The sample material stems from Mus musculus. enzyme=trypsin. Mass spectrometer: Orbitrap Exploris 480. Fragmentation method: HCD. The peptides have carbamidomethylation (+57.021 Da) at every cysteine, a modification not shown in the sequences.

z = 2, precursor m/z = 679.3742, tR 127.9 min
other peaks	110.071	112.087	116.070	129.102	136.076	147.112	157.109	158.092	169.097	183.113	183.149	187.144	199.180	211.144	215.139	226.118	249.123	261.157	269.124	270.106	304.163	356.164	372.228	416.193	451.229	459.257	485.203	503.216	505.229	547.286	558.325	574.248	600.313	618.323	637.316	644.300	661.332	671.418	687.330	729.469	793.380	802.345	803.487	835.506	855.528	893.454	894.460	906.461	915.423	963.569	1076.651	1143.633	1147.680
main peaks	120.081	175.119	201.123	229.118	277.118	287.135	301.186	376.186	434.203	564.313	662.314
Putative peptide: [+42.0106]-MLSEALLVSAPGK (prob. 90%)
Modifications: acetylation on the N-terminus
Chemical formula: C60H104N14O19S
Monoisotopic mass: 1356.7323 Da
Bonds covered: 8 of 12
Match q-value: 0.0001
From protein: Mevalonate kinase (Mvk, Q9R008)
Species: Mus musculus
Measured neutral mass: 1356.734 Da
Stretches of unproven order: M1-E4, P11-G12
Interpreted peaks: y1 147.112, y3 301.186, y4 372.228, y5 459.257, y6 558.325, y7 671.418, y9 855.528, b4 503.216, b5 574.248, b6 687.330, y1-H2O 129.102, b3-H2O 356.164, b4-H2O 485.203